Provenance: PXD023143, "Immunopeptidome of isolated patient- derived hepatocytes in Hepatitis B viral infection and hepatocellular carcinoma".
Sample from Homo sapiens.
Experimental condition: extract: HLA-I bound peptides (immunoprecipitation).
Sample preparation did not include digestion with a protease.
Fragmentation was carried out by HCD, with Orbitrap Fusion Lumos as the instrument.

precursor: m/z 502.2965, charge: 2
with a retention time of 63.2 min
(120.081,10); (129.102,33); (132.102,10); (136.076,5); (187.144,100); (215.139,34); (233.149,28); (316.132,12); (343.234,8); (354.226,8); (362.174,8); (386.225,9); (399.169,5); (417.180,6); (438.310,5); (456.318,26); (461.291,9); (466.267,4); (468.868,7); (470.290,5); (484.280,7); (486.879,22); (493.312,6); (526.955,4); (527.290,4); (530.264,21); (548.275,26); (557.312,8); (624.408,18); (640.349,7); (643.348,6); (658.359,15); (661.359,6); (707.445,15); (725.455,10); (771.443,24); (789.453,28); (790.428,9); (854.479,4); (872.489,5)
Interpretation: TLKIPAM(+15.99)TI
Confidence: 99%
Calculated mass: 1002.5784 Da; Share of listed intensity explained: 71%; Cleavages seen: 6 of 8; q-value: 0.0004; Taxon: Homo sapiens; Observed mass: 1002.578 Da; Stretches of unproven order: T1-L2, P5-A6
Fragment annotation: a2 at 187.144; b2 at 215.139; y2 at 233.149; y7 at 789.453; b4 at 456.318; y5 at 548.275; b7 at 771.443; y5-H2O at 530.264; b6 at 624.408; b7-CH4SO at 707.445; int PAM(+15.99) at 316.132; y7-CH4SO at 725.455; y1 at 132.102; b7++ at 386.225; b3 at 343.234; y3-H2O at 362.174; y6 at 661.359; int PAM(+15.99)T at 417.180; y6-H2O at 643.348; b8 at 872.489; b4-H2O at 438.310; b8-H2O at 854.479